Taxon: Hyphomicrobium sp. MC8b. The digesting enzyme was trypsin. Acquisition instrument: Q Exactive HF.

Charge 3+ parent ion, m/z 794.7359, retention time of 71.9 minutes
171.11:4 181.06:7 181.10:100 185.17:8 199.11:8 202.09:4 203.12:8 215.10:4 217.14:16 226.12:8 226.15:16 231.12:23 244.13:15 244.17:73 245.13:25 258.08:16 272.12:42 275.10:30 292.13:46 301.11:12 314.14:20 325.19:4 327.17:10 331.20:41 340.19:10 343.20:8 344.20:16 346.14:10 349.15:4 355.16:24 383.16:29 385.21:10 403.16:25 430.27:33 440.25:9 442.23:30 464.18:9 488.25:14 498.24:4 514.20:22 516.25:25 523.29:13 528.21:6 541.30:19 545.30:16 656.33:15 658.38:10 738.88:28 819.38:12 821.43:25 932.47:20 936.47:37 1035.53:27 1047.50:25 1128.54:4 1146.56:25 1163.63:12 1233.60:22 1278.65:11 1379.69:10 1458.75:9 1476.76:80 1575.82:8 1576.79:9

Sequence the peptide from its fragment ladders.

Precursor (3+) at m/z 794.7359: neutral mass 2381.186 Da.

y-ion ladder, read starting at the C-terminus, from H2O plus a proton (19.018):
y2 244.17: +225.15 = possibly K + P (order not shown)
y3 331.20: +87.03 = S
y4 430.27: +99.07 = V
y5 545.30: +115.03 = D
y6 658.38: +113.08 = L/I
y7 821.43: +163.05 = Y
y8 936.47: +115.04 = D
y9 1035.53: +99.06 = V
y10 1163.63: +128.10 = K
y11 1278.65: +115.02 = D
y12 1379.69: +101.04 = T
y13 1476.76: +97.07 = P
y14 1575.82: +99.06 = V
Last y -> MH+ (whole peptide): 806.37 = a gap, not read here

b ions: N-terminus first, starting mass one proton (1.007):
b2 292.13: +291.12 = possibly Q + Y (order not shown)
b3 349.15: +57.02 = G
b4 464.18: +115.03 = D

Given the precursor mass, the b ion at 464.18 and the y ion at 1575.82 break bonds that are 343.20 apart: a gap, not read here

Together the steps give [291.12]GD[343.20]VPTDKVDYLDVS[225.15], with each open stretch written as its mass. L = Leu or Ile.

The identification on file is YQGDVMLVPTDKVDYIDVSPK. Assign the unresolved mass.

291.12 Da is YQ, whose residues add up to 291.122.
343.20 Da is VML, whose residues add up to 343.193.
225.15 Da is PK, whose residues add up to 225.148.
Peptide mass: 2381.182 Da (calculated).

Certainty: 99%
Matched peaks: y_2 +PK = 244.17; y_3 +S = 331.20; y_4 +V = 430.27; y_5 +D = 545.30; y_6 +I = 658.38; y_7 +Y = 821.43; y_8 +D = 936.47; y_9 +V = 1035.53; y_10 +K = 1163.63; y_11 +D = 1278.65; y_12 +T = 1379.69; y_13 +P = 1476.76; y_13²⁺ = 738.88; y_14 +V = 1575.82; b_2 +YQ = 292.13; b_3 +G = 349.15; b_4 +D = 464.18; y_2-H2O = 226.15; y_13-H2O = 1458.75; b_2-NH3 = 275.10; int(PT-CO) = 171.11; int(PT-H2O) = 181.10; int(PT) = 199.11; int(VM-CO) = 203.12; int(DV) = 215.10; int(ML-CO) = 217.14; int(VM) = 231.12; int(DK) = 244.13; int(ML) = 245.13; int(GDV) = 272.12; int(QGD) = 301.11; int(PTD) = 314.14; int(DKV) = 343.20; int(VML) = 344.20; int(DVM) = 346.14; int(GDVM) = 403.16; int(PTDK) = 442.23; int(PTDKV) = 541.30; int(PTDKVD) = 656.33